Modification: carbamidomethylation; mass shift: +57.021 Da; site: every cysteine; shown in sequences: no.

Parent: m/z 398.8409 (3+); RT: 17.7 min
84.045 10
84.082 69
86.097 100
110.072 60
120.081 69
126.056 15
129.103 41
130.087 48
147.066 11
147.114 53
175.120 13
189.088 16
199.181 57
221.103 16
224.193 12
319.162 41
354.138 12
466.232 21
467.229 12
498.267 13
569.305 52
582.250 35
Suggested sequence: SEHLDM[Oxidation]FGDK
Confidence: 0.99
Modifications: oxidation on M6
Chemical formula: C50H75N13O19S
Cleavages seen: 6 of 9
Source protein: Pyruvate carboxylase (pyc, Q9KWU4)
Species: Bacillus subtilis
Peak annotations:
- y(1), 147.114
- y(3), 319.162
- y(4), 466.232
- b(3), 354.138
- b(4), 467.229
- b(5), 582.250
- y(1)-H2O, 129.103
- y(1)-NH3, 130.087
- a(2), 189.088
- imm(E-H2O), 84.045
- imm(K-NH3), 84.082
- imm(L/I), 86.097
- imm(H), 110.072
- imm(F), 120.081

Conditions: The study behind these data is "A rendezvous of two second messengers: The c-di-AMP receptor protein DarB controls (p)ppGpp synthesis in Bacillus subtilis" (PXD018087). The sample derives from Bacillus subtilis subsp. subtilis str. 168. The sample: strain: 168; material: affinity pull-down eluate; extract: SDS-PAGE gel band, in-gel trypsin digest. The peptides result from digestion with trypsin. Ion dissociation was performed by HCD.